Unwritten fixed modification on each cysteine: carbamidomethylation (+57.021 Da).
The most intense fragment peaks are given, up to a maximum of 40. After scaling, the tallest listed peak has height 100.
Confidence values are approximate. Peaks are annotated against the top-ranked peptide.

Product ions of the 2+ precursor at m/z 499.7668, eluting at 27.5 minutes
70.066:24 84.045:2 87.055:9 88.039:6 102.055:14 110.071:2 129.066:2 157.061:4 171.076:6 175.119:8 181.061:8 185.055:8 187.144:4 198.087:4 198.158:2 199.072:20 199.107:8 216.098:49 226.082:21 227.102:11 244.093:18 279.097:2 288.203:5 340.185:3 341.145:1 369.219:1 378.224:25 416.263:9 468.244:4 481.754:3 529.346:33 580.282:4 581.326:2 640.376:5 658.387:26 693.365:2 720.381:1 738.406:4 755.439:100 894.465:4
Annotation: 755.439 y6, 216.098 a2, 529.346 y4, 658.387 y5, 378.224 y6^2+, 70.066 imm P, 226.082 b2-H2O, 244.093 b2, 102.055 imm E, 227.102 int. EP, 416.263 y3, 87.055 a1, 175.119 y1, 199.107 int. EP-CO, 640.376 y5-H2O, 288.203 y2, 738.406 y6-NH3, 468.244 int. PELQ, 340.185 int. PEL, 84.045 imm E-H2O, 581.326 int. PELQI, 369.219 y6-H2O^2+, 341.145 b3
Match: NEPELQIR (0.99)
Chemical formula: C42H71N13O15
Theoretical neutral mass: 997.5193 Da
Explained intensity: 82%
Backbone bonds with an ion: 6 of 7
Protein match: Vacuolar ATP synthase subunit E (SMACR_05215, A0A8S8ZQT9)
Position in protein: 132-139
Specificity: one end was not made by the enzyme
Residues the ladder does not order: N1-E2

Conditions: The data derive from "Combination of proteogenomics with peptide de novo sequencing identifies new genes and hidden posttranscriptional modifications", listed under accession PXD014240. The biological material was derived from Sordaria macrospora. Conditions of this sample: strain: R19027 (wild type); genotype: wild type; genome: PRJNA391581; material: mycelium; time: 7 days; medium: BMM liquid medium; method: trypsin digestion, pH 8. The proteins underwent trypsin digestion.